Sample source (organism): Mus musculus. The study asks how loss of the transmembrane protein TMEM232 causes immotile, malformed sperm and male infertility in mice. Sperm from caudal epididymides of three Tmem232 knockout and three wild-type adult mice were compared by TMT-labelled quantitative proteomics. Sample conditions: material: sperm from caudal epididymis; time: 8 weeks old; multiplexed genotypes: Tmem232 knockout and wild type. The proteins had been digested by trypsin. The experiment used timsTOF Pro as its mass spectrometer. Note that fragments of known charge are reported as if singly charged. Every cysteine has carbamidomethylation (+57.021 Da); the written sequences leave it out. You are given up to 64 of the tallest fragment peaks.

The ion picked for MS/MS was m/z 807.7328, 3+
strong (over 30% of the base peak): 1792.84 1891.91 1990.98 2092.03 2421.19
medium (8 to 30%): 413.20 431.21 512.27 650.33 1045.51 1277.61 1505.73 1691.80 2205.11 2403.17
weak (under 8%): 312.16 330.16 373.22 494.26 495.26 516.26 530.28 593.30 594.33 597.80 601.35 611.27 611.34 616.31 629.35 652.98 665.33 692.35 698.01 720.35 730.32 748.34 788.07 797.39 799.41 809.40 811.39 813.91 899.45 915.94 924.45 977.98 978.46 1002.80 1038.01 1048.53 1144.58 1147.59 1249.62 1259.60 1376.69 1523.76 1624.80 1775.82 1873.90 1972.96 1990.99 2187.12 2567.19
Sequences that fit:
* DTLTVVTADHSHVFTFGGYTPR (99%)
Modifications: none | Theoretical neutral mass: 2420.1761 Da | Bond coverage: 14 of 21 | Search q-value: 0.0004 | Observed mass: 2420.177 Da
Ions assigned: 1891.91 y17, 2092.03 y19, 1990.98 y18, 1792.84 y16, 2421.19 precursor, 1691.80 y15, 512.27 b5-H2O, 413.20 b4-H2O, 431.21 b4, 2205.11 y20, 1505.73 y13, 650.33 y6, 1277.61 b12, 1045.51 y9, 330.16 b3, 1249.62 a12, 797.39 y7, 530.28 b5, 1873.90 y17-H2O, 1376.69 b13, 312.16 b3-H2O, 629.35 b6, 1144.58 y10, 1523.76 b14, 1775.82 y16-NH3, 1972.96 y18-H2O, 1624.80 b15, 1038.01 y19-NH3²⁺, 611.34 b6-H2O, 1259.60 b12-H2O, 593.30 y5, 495.26 internal VFTF, 373.22 y3